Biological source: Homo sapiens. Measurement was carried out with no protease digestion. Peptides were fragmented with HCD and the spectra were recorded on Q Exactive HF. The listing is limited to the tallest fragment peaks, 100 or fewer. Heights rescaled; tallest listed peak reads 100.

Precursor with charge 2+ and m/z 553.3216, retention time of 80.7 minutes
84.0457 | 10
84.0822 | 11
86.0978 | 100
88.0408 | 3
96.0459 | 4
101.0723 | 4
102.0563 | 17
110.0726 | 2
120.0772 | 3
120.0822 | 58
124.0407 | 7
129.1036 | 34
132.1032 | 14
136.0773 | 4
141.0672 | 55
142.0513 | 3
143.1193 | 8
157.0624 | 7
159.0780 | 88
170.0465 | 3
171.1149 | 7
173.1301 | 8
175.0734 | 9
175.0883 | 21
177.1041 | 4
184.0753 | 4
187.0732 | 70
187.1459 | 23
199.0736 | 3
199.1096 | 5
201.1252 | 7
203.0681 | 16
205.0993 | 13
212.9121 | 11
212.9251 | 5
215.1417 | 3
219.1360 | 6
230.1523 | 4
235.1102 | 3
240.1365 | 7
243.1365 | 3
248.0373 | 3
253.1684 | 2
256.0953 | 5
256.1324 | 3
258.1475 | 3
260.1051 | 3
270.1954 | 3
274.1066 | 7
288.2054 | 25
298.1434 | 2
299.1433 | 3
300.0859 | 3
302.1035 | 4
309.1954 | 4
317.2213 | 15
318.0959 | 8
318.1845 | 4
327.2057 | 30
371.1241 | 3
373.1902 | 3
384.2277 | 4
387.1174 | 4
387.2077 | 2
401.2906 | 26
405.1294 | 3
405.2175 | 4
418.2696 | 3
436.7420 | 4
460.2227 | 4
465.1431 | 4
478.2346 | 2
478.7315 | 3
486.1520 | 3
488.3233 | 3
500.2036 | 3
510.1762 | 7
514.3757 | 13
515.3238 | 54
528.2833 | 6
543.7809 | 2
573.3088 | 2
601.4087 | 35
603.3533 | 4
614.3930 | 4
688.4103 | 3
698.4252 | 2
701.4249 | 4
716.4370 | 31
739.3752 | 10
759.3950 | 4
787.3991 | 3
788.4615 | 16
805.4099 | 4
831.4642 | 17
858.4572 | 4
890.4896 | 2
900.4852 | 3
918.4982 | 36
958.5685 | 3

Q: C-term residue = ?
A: L/I, leucine or isoleucine.

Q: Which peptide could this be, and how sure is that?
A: FGISSVPTKGL - firm, 99%

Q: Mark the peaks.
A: imm L/I (86.0978); imm F (120.0822); y5 (515.3238); int. PTK (327.2057); y8 (788.4615); y3 (317.2213); y1 (132.1032); b2 (205.0993); imm K-NH3 (84.0822); int. GIS-H2O (240.1365); y2-H2O (171.1149); y6 (614.3930); b4 (405.2175); y7 (701.4249); int. PTKG (384.2277); int. PTK-H2O (309.1954); a2 (177.1041); b3 (318.1845); int. GIS (258.1475); y10 (958.5685); y4 (418.2696); b9-NH3 (900.4852); b6-H2O (573.3088); b4-H2O (387.2077)

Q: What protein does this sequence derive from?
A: SAP domain-containing ribonucleoprotein (SARNP, P82979), residues 127 to 137.

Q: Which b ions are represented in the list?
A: b2, b3 and b4.

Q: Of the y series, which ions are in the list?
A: y1, y3, y4, y5, y6, y7, y8 and y10.

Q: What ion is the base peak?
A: The ion observed at m/z 86.0978 is imm L/I. It represents the immonium ion of leucine or isoleucine.